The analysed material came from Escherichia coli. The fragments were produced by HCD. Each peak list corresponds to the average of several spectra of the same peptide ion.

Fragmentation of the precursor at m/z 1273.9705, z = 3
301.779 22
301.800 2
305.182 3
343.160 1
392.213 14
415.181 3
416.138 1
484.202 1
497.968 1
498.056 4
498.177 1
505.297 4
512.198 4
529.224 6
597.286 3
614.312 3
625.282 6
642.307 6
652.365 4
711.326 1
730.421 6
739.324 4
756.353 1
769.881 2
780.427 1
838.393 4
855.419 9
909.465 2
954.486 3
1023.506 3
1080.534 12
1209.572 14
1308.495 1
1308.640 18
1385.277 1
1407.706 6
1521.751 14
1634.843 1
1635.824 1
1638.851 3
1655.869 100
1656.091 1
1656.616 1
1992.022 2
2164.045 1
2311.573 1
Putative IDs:
- VVSAAHC(+57.02)YKSGIQVRLGEDN(+0.98)INVVEGNEQFISASK (prob. 55%)
- VVSAAHC(+57.02)YKSGIQVRLGEDNIN(+0.98)VVEGNEQFISASK (prob. 30%)
- something else (prob. 15%)
These differ only in where the modification sits.
Explained peaks under the best match: 1308.64 -> y12+, 1209.57 -> y11+, 1521.75 -> y14+, 392.21 -> y4+, 1080.53 -> y10+, 1407.71 -> y13+, 505.30 -> y5+, 652.37 -> y6+, 305.18 -> y3+, 415.18 -> int. LGED, 1023.51 -> y9+, 1638.85 -> b15-H2O+, 909.47 -> y8+, 1634.84 -> y15+, 343.16 -> int. N(+0.98)IN, 2164.05 -> y20+, 780.43 -> y7+, 1635.82 -> y15+ isotope